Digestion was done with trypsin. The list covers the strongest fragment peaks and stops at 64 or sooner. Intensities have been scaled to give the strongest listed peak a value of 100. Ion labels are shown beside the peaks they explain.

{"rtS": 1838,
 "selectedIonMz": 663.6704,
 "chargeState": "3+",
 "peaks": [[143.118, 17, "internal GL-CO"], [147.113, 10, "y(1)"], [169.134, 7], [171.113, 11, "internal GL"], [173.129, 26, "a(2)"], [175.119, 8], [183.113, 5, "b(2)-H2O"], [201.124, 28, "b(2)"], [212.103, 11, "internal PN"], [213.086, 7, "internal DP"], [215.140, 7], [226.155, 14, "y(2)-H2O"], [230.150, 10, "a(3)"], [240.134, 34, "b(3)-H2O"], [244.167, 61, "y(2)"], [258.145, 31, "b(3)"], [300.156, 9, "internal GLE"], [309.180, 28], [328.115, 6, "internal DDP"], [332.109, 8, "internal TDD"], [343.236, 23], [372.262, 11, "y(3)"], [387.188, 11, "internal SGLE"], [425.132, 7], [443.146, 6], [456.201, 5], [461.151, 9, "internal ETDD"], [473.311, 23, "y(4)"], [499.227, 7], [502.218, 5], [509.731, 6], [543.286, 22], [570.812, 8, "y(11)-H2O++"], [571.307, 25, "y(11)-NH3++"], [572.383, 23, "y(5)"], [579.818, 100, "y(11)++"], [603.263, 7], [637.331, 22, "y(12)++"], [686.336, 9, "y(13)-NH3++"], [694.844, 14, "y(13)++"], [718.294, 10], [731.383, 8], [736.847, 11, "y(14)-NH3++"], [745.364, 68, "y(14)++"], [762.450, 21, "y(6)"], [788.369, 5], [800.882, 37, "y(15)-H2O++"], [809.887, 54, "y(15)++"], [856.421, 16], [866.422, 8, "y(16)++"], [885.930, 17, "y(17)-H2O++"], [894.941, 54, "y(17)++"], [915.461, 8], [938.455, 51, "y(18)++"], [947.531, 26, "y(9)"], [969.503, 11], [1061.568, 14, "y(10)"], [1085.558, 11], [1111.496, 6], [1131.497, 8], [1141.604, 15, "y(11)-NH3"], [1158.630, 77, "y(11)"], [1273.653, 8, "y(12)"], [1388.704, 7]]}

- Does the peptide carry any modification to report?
  Yes. Present: oxidation to kynurenine on W14.

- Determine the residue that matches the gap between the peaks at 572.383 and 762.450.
  Measured gap 190.067 versus residue mass 190.074: a match to tryptophan (W) with oxidation to kynurenine.

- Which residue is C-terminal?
  K, that is, lysine.

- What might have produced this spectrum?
  LSGLETDDPNGGAW(kyn)VTKPK (confidence 0.90)

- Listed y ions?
  y1, y2, y3, y4, y5, y6, y9, y10, y11, y12, y13, y14, y15, y16, y17 and y18.

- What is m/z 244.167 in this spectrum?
  m/z 244.167: y(2), the last 2 residues (PK), charge 1+.

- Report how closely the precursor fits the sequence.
  Expected m/z 663.6690; deviation +2.2 ppm.

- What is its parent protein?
  Probable alpha,alpha-trehalose-phosphate synthase [UDP-forming] 11 (TPS11, Q9ZV48), residues 33 to 51 (shared; other genes: 3).